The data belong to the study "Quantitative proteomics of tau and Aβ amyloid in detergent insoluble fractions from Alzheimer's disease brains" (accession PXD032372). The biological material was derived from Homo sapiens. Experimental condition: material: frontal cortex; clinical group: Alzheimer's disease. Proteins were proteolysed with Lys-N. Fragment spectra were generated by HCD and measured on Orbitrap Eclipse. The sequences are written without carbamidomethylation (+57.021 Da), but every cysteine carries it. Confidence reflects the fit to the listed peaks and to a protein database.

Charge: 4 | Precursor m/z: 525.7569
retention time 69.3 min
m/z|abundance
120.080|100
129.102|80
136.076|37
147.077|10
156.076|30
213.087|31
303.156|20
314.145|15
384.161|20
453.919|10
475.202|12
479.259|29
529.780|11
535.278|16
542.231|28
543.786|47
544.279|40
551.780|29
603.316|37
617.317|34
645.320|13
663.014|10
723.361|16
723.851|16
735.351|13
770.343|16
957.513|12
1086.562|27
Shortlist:
* KLRFPAEDEFPDLSAHNN: very likely, 90%
Formula: C93H138N26O30
Calculated mass: 2099.0072 Da
Error: -4.1 ppm
Share of listed intensity explained: 50%
From protein: Creatine kinase B-type (CKB, P12277)
Residues: 11-28
Measured neutral mass: 2098.998 Da
Specificity: one end was not made by the enzyme
Explained peaks: y3 (384.161); y5 (542.231); y7 (770.343); b8 (957.513); b8(2+) (479.259); b9 (1086.562); b9(2+) (543.786); b10(2+) (617.317); b12(2+) (723.361); b9-NH3(2+) (535.278); internal PD (213.087); immonium F (120.080)